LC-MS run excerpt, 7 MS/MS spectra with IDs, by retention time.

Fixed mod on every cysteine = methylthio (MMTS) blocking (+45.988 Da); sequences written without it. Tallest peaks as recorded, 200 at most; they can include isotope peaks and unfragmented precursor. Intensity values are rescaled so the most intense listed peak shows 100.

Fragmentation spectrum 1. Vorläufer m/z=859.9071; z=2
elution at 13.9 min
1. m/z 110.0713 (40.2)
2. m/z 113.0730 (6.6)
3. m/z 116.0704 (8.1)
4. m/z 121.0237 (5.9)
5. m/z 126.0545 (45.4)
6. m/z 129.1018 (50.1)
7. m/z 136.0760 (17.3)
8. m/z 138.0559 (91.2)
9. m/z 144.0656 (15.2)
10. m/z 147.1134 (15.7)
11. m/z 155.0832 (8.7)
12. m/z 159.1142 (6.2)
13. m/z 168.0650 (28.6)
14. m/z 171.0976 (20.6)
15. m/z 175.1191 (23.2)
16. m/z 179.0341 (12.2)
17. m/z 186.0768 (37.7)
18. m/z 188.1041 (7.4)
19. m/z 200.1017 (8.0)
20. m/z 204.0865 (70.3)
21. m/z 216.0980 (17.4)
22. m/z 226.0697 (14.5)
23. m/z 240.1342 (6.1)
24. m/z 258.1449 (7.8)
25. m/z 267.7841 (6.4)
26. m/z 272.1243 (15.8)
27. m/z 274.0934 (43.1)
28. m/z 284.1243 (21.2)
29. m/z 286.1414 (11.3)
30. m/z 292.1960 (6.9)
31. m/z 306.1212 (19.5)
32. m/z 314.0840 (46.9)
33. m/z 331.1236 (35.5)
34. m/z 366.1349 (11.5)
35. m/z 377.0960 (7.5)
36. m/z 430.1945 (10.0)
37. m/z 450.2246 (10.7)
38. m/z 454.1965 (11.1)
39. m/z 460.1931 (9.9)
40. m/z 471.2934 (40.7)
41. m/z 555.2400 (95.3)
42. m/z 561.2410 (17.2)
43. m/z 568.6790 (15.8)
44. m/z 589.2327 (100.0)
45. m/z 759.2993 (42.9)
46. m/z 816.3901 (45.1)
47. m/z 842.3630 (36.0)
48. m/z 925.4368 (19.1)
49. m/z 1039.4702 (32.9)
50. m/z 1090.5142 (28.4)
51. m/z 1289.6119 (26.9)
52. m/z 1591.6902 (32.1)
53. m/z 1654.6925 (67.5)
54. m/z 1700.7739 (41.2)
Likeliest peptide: SQDVAQSADSMQPVQK, probability 90%
Peak identities:
  147.1134 y1
  471.2934 y4
  1090.5142 y10
  1289.6119 y12
  816.3901 y15²⁺
  216.0980 b2
  331.1236 b3
  430.1945 b4
  129.1018 y1-H2O
  258.1449 y2-NH3
  188.1041 a2

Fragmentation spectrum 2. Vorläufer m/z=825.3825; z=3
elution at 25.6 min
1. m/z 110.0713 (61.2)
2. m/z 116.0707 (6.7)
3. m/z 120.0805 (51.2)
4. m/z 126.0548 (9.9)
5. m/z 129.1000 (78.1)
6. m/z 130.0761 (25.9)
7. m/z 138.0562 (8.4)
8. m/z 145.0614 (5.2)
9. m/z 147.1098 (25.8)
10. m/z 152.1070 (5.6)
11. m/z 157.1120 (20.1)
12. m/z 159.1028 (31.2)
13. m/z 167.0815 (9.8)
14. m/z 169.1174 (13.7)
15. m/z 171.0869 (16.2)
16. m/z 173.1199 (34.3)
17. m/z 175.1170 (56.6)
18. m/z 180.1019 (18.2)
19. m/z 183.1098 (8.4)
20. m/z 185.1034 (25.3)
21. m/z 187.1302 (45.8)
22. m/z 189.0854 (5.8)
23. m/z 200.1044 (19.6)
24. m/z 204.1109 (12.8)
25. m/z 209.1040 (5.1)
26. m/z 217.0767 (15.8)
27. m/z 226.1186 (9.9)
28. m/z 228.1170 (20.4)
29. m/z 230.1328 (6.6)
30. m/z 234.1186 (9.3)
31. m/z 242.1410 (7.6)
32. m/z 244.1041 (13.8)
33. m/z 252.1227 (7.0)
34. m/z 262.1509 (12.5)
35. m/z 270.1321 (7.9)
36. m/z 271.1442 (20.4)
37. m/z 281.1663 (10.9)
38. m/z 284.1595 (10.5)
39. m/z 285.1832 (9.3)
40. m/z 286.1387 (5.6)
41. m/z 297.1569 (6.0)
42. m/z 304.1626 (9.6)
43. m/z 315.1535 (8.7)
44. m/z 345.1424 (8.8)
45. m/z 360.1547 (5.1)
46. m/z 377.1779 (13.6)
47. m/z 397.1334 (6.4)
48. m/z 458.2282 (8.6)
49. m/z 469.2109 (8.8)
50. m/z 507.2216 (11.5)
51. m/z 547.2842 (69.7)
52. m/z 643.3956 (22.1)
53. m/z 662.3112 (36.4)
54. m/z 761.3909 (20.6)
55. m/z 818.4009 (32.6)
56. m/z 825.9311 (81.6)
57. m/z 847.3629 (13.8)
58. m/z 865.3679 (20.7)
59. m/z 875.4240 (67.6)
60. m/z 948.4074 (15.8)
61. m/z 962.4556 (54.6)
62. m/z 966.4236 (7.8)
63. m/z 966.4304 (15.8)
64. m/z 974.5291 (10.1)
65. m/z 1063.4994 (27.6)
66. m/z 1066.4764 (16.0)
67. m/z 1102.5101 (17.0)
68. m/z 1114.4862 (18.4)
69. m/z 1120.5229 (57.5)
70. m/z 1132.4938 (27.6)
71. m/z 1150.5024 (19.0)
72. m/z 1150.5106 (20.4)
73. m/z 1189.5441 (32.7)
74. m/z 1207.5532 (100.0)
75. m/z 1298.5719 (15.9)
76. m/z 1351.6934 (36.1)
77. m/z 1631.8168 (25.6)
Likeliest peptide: EGKGDSGSFTTTVSGTSGGVDGISDR, probability 99%
Peak identities:
  175.1170 y1
  377.1779 y3
  547.2842 y5
  662.3112 y6
  818.4009 y8
  875.4240 y9
  962.4556 y10
  1063.4994 y11
  1120.5229 y12
  1207.5532 y13
  865.3679 b9
  966.4236 b10
  1150.5106 b25²⁺
  360.1547 y3-NH3
  1102.5101 y12-H2O
  1189.5441 y13-H2O
  297.1569 b3-H2O
  847.3629 b9-H2O
  948.4074 b10-H2O
  1150.5024 b12-H2O
  145.0614 internal SG
  189.0854 internal TS
  286.1387 internal DGI
  120.0805 Imm-F

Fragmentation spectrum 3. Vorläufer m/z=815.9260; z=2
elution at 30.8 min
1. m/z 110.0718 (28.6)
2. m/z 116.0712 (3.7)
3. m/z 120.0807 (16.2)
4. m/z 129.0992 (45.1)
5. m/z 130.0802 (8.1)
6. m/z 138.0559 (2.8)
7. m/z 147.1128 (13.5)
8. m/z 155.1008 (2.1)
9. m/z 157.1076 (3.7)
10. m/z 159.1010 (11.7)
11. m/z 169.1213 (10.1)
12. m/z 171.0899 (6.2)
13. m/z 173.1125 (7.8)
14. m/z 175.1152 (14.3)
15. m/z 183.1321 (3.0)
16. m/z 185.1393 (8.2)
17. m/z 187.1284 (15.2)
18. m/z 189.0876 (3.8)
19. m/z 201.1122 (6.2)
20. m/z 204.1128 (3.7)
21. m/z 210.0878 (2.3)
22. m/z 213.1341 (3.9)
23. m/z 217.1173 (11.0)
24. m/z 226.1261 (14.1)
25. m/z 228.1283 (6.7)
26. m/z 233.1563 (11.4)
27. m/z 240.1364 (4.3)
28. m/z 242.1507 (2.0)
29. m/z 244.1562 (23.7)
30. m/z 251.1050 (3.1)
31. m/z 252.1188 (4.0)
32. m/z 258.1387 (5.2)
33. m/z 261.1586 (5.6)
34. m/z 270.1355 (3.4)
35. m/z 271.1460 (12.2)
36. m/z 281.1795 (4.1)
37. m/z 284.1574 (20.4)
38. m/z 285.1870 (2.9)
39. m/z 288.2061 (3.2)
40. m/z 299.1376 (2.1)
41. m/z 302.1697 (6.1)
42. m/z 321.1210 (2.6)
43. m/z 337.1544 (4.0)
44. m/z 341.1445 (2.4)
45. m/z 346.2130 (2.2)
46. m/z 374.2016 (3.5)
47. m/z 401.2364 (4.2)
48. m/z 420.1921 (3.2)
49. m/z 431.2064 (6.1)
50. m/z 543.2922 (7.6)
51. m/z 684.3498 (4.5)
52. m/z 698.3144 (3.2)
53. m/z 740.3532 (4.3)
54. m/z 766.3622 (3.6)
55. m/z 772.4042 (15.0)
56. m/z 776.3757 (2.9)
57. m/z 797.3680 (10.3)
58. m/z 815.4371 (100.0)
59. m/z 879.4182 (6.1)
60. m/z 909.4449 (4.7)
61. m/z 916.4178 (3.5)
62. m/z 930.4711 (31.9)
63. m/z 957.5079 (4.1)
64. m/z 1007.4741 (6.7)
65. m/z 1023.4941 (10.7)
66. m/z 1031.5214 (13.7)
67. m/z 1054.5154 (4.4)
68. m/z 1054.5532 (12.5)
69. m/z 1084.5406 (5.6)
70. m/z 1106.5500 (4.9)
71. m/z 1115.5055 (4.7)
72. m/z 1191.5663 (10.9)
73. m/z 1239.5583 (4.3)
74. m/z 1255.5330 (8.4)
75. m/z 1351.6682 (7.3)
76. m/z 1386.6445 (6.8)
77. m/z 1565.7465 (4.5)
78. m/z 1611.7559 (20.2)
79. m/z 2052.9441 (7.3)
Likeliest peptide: STLVQATPEMVQQAK, probability 99%
Peak identities:
  147.1128 y1
  346.2130 y3
  930.4711 y8
  1031.5214 y9
  772.4042 y14²⁺
  189.0876 b2
  302.1697 b3
  401.2364 b4
  1084.5406 y10-H2O
  284.1574 b3-H2O
  684.3498 b7-NH3

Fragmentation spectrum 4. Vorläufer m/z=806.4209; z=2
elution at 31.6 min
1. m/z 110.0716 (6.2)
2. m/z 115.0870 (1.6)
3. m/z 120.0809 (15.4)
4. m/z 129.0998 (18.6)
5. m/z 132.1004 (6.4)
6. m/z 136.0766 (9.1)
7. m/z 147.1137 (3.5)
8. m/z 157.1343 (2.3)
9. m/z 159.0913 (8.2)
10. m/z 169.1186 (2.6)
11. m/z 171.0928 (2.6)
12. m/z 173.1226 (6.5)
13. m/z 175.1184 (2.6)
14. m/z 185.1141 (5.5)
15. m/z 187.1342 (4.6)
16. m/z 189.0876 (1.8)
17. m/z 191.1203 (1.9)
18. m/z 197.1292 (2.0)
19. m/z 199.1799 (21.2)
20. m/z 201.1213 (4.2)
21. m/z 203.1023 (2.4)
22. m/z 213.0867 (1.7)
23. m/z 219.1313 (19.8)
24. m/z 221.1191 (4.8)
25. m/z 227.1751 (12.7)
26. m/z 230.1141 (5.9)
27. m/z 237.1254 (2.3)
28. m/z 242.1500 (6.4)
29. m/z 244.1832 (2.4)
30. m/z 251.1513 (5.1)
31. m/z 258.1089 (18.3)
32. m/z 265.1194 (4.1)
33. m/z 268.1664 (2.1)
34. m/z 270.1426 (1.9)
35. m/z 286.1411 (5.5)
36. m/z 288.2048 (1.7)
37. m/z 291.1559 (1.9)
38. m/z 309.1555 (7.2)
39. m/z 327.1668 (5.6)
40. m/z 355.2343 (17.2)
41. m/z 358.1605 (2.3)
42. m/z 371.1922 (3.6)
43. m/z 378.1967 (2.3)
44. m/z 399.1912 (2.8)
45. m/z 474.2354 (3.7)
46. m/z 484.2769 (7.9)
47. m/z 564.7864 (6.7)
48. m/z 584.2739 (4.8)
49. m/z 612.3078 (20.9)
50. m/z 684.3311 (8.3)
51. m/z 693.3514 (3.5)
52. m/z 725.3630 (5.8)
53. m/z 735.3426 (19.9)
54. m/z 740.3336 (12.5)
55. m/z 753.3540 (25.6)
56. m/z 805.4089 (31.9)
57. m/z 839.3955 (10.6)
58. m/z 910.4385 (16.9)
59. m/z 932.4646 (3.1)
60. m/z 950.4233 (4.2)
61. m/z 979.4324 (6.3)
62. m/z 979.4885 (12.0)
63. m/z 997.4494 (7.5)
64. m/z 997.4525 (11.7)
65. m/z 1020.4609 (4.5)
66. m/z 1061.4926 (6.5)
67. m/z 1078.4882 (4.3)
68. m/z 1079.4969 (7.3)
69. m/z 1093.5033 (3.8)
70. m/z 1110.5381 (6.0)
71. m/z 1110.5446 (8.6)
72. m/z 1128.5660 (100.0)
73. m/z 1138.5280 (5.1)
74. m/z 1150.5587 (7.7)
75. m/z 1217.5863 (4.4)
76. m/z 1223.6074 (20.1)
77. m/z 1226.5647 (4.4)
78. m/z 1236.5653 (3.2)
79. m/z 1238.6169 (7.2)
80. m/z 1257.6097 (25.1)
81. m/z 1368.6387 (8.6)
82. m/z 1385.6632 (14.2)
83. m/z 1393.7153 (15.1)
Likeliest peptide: LLQEPQNREDVASI, probability 90%
Peak identities:
  132.1004 y1
  219.1313 y2
  1128.5660 y10
  564.7864 y10²⁺
  1257.6097 y11
  1385.6632 y12
  227.1751 b2
  355.2343 b3
  484.2769 b4
  1223.6074 b10
  612.3078 b10²⁺
  1393.7153 b12
  201.1213 y2-H2O
  1110.5446 y10-H2O
  1368.6387 y12-NH3
  684.3311 y12-H2O²⁺
  199.1799 a2
  230.1141 internal QE-CO
  242.1500 internal LQ
  258.1089 internal QE
  286.1411 internal DVA
  371.1922 internal LQE
  740.3336 internal PQNRED

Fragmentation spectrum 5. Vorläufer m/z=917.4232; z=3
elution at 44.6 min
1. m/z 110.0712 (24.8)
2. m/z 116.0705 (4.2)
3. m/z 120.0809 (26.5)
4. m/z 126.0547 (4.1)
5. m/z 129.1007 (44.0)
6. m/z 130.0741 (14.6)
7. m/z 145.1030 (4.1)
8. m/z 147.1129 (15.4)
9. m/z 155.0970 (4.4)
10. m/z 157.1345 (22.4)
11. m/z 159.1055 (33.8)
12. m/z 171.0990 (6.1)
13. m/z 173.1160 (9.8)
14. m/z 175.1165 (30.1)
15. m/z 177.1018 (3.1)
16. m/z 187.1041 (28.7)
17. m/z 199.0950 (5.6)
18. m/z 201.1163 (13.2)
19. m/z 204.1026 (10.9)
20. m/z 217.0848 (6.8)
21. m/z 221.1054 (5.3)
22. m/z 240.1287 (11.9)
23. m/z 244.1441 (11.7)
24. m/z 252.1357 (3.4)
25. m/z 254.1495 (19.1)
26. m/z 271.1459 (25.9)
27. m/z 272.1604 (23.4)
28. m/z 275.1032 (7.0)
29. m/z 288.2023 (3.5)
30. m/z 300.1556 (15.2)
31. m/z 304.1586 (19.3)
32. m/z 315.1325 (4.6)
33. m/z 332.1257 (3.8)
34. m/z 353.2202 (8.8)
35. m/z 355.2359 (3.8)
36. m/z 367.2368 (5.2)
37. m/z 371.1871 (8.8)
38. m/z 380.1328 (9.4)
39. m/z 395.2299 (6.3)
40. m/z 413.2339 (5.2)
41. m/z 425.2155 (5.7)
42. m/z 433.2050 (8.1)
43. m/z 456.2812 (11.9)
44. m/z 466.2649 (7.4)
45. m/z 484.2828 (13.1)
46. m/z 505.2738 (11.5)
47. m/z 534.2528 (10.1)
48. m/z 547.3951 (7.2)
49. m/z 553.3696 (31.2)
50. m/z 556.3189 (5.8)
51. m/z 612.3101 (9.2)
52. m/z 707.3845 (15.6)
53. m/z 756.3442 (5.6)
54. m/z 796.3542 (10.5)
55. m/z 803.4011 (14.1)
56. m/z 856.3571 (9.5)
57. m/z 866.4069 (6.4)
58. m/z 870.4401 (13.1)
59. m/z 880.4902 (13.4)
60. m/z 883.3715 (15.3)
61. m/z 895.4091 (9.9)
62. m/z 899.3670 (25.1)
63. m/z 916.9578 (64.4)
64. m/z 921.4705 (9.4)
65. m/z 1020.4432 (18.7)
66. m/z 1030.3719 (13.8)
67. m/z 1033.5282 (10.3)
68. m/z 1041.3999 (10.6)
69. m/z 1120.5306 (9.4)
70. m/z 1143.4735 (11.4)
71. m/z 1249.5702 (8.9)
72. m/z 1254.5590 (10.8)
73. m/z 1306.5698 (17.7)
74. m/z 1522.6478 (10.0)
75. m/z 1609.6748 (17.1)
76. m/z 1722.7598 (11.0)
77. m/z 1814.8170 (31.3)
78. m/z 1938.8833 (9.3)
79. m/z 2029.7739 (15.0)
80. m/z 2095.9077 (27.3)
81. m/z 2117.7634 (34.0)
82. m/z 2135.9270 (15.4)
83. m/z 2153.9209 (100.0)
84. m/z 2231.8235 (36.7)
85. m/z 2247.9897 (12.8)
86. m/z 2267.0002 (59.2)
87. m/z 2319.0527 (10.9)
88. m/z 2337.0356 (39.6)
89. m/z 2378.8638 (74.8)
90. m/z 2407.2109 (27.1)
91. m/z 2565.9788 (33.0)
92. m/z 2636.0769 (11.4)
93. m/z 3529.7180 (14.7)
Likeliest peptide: EGILAIGGTSELSSEGTQHSFSEEER, probability 90%
Peak identities:
  175.1165 y1
  304.1586 y2
  433.2050 y3
  796.3542 y6
  883.3715 y7
  1020.4432 y8
  1249.5702 y10
  1306.5698 y11
  1522.6478 y13
  1609.6748 y14
  1722.7598 y15
  2153.9209 y20
  2267.0002 y21
  300.1556 b3
  413.2339 b4
  484.2828 b5
  2135.9270 y20-H2O
  395.2299 b4-H2O
  466.2649 b5-H2O
  272.1604 a3
  456.2812 a5
  355.2359 internal GILA
  110.0712 Imm-H
  120.0809 Imm-F

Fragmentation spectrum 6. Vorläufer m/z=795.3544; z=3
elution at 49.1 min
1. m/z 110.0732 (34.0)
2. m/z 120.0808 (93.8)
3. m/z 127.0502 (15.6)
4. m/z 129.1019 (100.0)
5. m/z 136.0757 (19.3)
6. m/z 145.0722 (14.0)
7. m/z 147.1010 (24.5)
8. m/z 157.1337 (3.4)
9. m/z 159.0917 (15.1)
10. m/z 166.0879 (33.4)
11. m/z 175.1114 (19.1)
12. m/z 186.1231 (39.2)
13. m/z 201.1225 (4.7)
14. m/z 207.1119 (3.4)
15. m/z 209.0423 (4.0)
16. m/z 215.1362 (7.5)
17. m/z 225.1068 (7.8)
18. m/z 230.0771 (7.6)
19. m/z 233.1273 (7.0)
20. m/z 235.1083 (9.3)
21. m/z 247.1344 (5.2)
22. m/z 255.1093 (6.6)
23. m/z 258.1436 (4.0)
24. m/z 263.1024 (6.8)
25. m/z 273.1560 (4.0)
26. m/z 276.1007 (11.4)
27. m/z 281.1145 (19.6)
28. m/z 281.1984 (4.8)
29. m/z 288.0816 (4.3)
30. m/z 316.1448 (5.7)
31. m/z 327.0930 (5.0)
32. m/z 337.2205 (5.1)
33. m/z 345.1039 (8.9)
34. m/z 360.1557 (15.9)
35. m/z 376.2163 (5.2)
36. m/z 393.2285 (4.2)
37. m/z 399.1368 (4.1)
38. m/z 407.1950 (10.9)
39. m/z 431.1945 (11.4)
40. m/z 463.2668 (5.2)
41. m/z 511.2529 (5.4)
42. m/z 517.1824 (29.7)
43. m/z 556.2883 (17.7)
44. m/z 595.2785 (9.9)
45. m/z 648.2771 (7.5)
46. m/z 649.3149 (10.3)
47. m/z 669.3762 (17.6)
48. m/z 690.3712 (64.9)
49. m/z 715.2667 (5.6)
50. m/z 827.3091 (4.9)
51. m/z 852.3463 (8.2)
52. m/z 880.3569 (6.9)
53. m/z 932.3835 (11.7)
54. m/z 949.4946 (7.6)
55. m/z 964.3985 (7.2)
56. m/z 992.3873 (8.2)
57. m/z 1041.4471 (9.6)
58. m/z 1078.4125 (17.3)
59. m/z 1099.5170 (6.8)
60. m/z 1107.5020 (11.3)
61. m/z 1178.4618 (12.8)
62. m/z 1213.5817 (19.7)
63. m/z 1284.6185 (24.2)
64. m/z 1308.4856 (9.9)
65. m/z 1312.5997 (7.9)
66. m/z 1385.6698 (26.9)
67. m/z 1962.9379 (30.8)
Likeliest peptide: CSGKPFDAFTADDEGKIYAFR, probability 90%
Peak identities:
  393.2285 y3
  556.2883 y4
  669.3762 y5
  1213.5817 y10
  1284.6185 y11
  1385.6698 y12
  1962.9379 y17
  852.3463 b8
  648.2771 b6-H2O
  209.0423 a2
  273.1560 internal SGK
  360.1557 internal PFD
  431.1945 internal PFDA
  120.0808 Imm-F
  136.0757 Imm-Y

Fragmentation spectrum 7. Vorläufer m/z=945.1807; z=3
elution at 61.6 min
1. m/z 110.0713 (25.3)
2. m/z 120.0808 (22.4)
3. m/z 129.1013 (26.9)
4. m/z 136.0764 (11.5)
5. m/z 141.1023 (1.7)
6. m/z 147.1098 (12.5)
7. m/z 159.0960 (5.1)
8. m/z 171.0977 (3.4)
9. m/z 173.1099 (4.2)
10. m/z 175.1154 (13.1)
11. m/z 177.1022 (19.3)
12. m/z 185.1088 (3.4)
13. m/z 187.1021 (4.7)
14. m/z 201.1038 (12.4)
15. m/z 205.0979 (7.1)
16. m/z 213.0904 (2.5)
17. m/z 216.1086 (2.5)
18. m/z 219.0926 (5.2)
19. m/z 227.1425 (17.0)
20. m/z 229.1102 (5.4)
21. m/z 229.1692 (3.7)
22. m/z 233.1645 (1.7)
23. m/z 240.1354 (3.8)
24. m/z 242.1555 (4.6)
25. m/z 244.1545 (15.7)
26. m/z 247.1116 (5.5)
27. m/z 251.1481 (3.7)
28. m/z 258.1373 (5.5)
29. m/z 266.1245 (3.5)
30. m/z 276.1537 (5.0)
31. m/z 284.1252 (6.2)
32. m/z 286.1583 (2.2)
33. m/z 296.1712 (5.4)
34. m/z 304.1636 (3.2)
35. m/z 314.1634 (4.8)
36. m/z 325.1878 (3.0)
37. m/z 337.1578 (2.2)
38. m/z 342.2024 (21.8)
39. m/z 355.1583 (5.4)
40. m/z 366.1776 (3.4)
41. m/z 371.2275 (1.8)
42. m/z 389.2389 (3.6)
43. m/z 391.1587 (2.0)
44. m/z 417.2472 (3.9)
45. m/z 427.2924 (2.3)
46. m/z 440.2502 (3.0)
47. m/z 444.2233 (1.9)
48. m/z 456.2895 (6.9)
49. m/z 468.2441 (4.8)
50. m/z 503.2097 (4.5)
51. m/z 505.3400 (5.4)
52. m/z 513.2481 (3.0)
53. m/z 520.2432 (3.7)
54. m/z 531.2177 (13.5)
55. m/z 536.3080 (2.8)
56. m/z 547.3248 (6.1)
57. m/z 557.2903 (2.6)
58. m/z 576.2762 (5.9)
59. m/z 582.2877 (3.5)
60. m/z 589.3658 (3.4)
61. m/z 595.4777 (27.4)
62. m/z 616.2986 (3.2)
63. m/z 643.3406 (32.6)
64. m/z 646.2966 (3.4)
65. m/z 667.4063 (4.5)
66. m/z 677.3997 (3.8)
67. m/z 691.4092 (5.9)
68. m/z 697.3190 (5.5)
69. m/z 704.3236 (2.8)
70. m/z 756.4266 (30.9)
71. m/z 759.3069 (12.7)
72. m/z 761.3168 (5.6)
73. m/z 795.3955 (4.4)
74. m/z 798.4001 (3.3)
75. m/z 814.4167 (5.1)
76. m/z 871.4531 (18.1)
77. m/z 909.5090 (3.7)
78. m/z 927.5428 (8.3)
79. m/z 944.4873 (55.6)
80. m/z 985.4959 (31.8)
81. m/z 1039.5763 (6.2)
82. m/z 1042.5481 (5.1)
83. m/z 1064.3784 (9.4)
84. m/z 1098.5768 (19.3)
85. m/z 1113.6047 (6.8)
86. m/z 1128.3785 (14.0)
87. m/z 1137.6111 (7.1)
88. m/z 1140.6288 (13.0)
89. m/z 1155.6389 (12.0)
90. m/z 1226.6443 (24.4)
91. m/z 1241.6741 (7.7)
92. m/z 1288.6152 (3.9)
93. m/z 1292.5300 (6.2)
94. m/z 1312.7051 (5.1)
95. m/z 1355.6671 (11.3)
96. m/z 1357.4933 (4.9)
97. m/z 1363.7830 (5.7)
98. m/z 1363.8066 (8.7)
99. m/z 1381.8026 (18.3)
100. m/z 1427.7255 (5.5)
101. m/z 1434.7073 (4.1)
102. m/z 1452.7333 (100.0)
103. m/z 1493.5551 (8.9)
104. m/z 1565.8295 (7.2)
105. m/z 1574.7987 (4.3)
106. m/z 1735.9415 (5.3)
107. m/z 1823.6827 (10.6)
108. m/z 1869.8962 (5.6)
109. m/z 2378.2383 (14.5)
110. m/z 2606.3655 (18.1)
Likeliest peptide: ILDLSNNKLEKLPEGALNDLPELER, probability 99%
Peak identities:
  304.1636 y2
  417.2472 y3
  643.3406 y5
  756.4266 y6
  871.4531 y7
  985.4959 y8
  1098.5768 y9
  1226.6443 y11
  1355.6671 y12
  1452.7333 y13
  1565.8295 y14
  342.2024 b3
  1140.6288 b10
  1381.8026 b12
  691.4092 b12²⁺
  1735.9415 b16
  1039.5763 b19²⁺
  1434.7073 y13-H2O
  1137.6111 y20-H2O²⁺
  1363.7830 b12-H2O
  284.1252 internal PEG
  371.2275 internal KLE
  444.2233 internal SNNK
  468.2441 internal PEGAL
  582.2877 internal PEGALN

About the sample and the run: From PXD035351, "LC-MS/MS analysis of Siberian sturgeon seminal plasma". The material is from Acipenser baerii. Seminal plasma by double centrifugation, 3 kDa concentration; TCEP reduction, MMTS alkylation, trypsin digestion, HLB desalting; Evosep One with C18 column, Orbitrap Exploris 480 DDA HCD, four MS1 ranges (350-600, 600-800, 800-1400, 350-1400 m/z). Conditions of this sample: material: seminal plasma; treatment: LH-RH injection. Protein cleavage by trypsin. MS instrument: Orbitrap Exploris 480.